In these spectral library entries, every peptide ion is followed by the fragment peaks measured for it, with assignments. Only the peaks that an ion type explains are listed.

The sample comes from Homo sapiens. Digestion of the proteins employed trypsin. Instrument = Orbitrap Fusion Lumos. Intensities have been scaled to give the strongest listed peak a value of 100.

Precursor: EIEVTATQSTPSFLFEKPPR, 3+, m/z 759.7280
173.091[6] (int TA)
175.119[5] (y1)
183.112[9] (int VT-H2O)
201.123[10] (int VT)
212.103[5] (int TQ-H2O)
215.139[51] (a2)
216.098[5] (int QS)
225.123[19] (b2-H2O)
229.118[11] (int EV)
230.113[15] (int TQ)
243.133[20] (b2)
354.166[19] (b3-H2O)
369.225[39] (y3)
372.177[27] (b3)
497.319[18] (y4)
609.338[25] (y10(2+))
626.357[5] (y5)
659.853[6] (y11(2+))
703.378[9] (y12(2+))
773.431[17] (y6)
817.929[13] (y14(2+))
853.451[12] (y15(2+))
886.512[12] (y7)
895.455[7] (y16-NH3(2+))
903.975[19] (y16(2+))
1033.576[8] (y8)
1120.613[7] (y9)
1217.667[100] (y10)
1318.717[15] (y11)
1405.742[29] (y12)
1533.792[10] (y13)
Estimated confidence: very strong

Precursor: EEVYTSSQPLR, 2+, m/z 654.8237
136.075[40] (immonium Y)
158.092[3] (y1-NH3)
175.118[15] (y1)
226.119[4] (int QP)
231.097[29] (a2)
237.123[7] (int YT-CO)
241.082[22] (b2-H2O)
259.092[64] (b2)
265.118[8] (int YT)
340.150[15] (b3-H2O)
358.160[19] (b3)
364.187[4] (int VYT)
368.230[13] (y3-NH3)
385.256[24] (y3)
426.235[6] (int SQPL)
467.241[9] (y8-H2O(2+))
513.316[6] (y4)
516.777[4] (y9-H2O(2+))
600.348[25] (y5)
604.256[4] (b5-H2O)
687.378[64] (y6)
770.419[4] (y7-H2O)
788.426[96] (y7)
933.485[9] (y8-H2O)
951.488[100] (y8)
1050.556[39] (y9)
Estimated confidence: very strong